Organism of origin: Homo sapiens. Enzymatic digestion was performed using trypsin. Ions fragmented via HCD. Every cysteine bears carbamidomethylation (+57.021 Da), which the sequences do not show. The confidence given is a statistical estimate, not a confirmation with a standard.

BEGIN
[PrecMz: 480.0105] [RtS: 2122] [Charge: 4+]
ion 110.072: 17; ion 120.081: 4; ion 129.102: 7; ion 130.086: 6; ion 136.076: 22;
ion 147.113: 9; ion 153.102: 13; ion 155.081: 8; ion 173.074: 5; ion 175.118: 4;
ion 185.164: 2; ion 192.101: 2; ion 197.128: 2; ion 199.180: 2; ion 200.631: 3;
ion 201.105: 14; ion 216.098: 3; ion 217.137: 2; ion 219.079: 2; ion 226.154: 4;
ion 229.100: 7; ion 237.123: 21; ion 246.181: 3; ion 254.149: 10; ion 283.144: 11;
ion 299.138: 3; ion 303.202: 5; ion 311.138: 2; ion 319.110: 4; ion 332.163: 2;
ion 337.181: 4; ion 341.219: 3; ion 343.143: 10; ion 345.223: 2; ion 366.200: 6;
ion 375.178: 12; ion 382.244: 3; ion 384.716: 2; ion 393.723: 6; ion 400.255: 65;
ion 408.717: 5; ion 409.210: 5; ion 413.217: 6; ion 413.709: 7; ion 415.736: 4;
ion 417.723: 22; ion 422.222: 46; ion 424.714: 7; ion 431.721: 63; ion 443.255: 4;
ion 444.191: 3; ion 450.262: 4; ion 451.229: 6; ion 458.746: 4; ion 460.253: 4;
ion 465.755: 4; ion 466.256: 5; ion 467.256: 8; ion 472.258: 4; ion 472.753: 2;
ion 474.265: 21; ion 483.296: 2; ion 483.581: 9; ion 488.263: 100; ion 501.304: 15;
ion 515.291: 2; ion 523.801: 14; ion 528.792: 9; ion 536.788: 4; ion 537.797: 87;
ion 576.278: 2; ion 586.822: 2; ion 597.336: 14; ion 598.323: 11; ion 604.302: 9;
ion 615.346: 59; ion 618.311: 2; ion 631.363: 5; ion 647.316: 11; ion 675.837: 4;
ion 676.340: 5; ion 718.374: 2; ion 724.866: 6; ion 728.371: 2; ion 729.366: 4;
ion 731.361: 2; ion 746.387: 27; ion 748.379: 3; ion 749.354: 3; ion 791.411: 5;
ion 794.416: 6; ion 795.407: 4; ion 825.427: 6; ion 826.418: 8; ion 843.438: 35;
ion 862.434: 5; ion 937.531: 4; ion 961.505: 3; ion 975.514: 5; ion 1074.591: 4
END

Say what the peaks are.
y1 at 147.113; y2 at 246.181; y3 at 303.202; y4 at 400.255; y4++ at 200.631; y5 at 501.304; y6 at 615.346; y7 at 746.387; y8 at 843.438; y8++ at 422.222; b5 at 618.311; b6 at 749.354; b6++ at 375.178; b7 at 862.434; b7++ at 431.721; b8 at 975.514; b8++ at 488.263; b9 at 1074.591; b9++ at 537.797; y1-H2O at 129.102; y1-NH3 at 130.086; y4-H2O at 382.244; y5-H2O at 483.296; y6-H2O at 597.336; y6-NH3 at 598.323; y7-H2O at 728.371; y7-NH3 at 729.366; y8-H2O at 825.427; y8-NH3 at 826.418; y8-H2O++ at 413.217; y8-NH3++ at 413.709; b9-H2O++ at 528.792; internal-PG at 155.081; internal-VP at 197.128; internal-PM-CO at 201.105; internal-NT at 216.098; internal-SM at 219.079; internal-PM at 229.100; internal-PGV at 254.149; internal-SMI at 332.163; internal-PMN at 343.143; internal-PMNT at 444.191; immonium H at 110.072

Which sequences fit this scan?
HKQHSMILVPMNTPGVK
How sure: high

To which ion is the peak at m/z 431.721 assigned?
Ion b7++ is the peak at m/z 431.721: the first 7 residues (HKQHSMI), charge 2+.

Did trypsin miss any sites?
Count: 1. Location: after K2.